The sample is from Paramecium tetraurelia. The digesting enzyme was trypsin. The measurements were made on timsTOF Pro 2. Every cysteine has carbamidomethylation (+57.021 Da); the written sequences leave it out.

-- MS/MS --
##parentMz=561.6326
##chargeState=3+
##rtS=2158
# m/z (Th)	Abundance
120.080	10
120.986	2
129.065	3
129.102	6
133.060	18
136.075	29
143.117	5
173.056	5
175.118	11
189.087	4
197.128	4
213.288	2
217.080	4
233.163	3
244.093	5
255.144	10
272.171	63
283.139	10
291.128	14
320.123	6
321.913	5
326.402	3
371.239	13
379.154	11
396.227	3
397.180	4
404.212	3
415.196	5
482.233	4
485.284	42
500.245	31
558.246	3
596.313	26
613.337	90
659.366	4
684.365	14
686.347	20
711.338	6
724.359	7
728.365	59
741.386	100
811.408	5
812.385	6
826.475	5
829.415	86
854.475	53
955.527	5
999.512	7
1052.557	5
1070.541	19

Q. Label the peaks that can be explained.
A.
y1 +R 175.118
y2 +P 272.171
y3 +V 371.239
y4 +N 485.284
y6 +DQ 728.365
y7 +T 829.415
y9 +GL 999.512
b5 500.245
b6 +I 613.337
b7 +A 684.365
b8 +G 741.386
b9 +L 854.475
b10 +T 955.527
b11 +D 1070.541
y2-NH3 255.144
y6-NH3 711.338
y7-H2O 811.408
y7-NH3 812.385
b3-H2O 2+ 120.080
b5-H2O 482.233
b6-NH3 596.313
b8-NH3 724.359
a9 826.475
int(GA) 129.065
int(TD-CO) 189.087
int(VP) 197.128
int(TD) 217.080
int(NE) 244.093

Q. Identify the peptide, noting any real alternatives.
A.
- KGANEIAGLTDQNVPR (99%)

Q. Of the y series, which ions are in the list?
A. y1, y2, y3, y4, y6, y7 and y9.

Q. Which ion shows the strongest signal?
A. The ion b8 gives the peak at m/z 741.386; it corresponds to the first 8 residues (KGANEIAG), charge 1+.

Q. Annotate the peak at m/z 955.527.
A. That peak, m/z 955.527, is b10: the first 10 residues (KGANEIAGLT), charge 1+.